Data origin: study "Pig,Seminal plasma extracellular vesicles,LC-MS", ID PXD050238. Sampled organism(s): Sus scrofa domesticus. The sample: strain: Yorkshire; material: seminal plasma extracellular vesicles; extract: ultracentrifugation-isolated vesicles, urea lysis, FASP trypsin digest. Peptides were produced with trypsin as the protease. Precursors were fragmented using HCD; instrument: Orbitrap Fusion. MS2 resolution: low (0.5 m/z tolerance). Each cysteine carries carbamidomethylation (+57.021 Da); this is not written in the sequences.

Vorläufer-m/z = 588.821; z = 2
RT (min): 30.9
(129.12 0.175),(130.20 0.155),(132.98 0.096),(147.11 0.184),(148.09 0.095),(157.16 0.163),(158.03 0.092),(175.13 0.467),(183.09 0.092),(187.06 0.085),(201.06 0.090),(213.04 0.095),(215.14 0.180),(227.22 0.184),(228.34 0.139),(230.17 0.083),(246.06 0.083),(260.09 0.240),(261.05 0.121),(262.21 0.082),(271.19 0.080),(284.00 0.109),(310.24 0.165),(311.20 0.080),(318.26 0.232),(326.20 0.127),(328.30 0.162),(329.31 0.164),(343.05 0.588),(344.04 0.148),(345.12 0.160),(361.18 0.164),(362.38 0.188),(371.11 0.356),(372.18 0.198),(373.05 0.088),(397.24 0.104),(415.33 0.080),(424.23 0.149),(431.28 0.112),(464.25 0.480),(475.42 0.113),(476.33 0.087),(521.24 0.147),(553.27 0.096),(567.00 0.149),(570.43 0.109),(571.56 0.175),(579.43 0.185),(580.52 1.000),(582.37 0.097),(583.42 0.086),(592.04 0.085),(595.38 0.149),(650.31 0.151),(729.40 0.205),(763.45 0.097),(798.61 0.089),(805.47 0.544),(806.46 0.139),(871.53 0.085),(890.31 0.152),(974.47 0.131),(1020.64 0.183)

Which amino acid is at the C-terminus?
Arginine (R).

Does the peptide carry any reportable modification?
The answer is no.

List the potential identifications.
RTNPIFCIR, 99%

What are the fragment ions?
805.47 y6, 175.13 y1, 729.40 b6, 372.18 b3, 1020.64 y8, 129.12 a1, 157.16 y1-H2O, 595.38 y4, 806.46 y6 isotope, 582.37 b5, 871.53 b7-H2O, 230.17 a2, 271.19 y2-NH3

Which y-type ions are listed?
y1, y4, y6 and y8.

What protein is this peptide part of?
Lactotransferrin (A0A8D1HC73), residues 47 to 55; number of other genes with the same peptide: 3.